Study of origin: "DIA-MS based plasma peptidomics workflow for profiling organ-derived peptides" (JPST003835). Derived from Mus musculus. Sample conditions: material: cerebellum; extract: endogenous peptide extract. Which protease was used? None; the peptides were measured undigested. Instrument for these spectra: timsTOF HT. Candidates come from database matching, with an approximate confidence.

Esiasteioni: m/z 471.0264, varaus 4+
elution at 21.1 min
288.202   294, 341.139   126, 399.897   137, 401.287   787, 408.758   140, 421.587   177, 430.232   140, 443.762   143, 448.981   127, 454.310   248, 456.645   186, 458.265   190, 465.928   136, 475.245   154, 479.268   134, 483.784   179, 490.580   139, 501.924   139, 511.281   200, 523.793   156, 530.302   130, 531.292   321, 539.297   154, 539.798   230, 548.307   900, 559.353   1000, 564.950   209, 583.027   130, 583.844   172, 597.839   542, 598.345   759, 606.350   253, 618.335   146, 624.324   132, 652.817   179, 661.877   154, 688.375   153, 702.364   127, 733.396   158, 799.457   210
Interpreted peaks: 288.202 -> y2; 401.287 -> y3; 559.353 -> y5; 548.307 -> b9^2+; 597.839 -> b10^2+; 661.877 -> b11^2+; 454.310 -> y4-H2O; 539.297 -> b9-H2O^2+; 539.798 -> b9-NH3^2+; 598.345 -> b10^2+ 13C
Best match: GVQKKRPWDVQSALLR (prob. 90%)
Modified residues: none | Elemental formula: C84H141N27O22 | Bond coverage: 5 of 15 | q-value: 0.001 | From protein: Protein DENND6B (Dennd6b, Q9D9V7) | Location: 402-417 | Measured neutral mass: 1880.076 Da